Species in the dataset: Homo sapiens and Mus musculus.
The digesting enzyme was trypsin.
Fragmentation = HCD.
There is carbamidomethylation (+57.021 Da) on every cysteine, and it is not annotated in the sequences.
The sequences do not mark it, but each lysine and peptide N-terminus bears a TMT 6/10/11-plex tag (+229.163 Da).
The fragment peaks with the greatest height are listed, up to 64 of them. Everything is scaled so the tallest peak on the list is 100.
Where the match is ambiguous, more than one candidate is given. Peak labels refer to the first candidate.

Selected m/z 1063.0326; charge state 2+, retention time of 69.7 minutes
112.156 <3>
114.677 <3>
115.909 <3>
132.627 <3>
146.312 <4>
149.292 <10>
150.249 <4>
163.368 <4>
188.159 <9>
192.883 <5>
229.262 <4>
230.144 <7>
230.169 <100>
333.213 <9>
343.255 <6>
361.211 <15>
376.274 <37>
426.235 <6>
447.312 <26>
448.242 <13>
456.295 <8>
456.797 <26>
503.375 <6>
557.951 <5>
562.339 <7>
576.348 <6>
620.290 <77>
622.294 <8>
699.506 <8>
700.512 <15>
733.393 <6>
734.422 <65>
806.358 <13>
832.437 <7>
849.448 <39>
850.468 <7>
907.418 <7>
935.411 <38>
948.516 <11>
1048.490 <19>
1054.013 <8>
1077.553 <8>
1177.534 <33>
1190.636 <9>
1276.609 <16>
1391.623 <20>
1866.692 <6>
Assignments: [(230.169, "whole tag"), (333.213, "a1"), (361.211, "b1"), (376.274, "y1"), (447.312, "y2"), (448.242, "b2"), (576.348, "y3"), (620.290, "b4"), (734.422, "y5"), (806.358, "b5"), (849.448, "y6"), (907.418, "a6"), (935.411, "b6"), (948.516, "y7"), (1048.490, "b7"), (1054.013, "precursor-H2O 2+"), (1077.553, "y8"), (1177.534, "b8"), (1190.636, "y9"), (1276.609, "b9"), (1391.623, "b10")]
Top hit: MSGDWELEVN[Deamidated]GTEAK
Certainty: high
Calculated mass: 2124.0451 Da
Mass error: +2.6 ppm
Intensity explained: 76%
Bonds covered: 12 of 14
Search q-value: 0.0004
Protein's organism: Mus musculus
Measured neutral mass: 2124.051 Da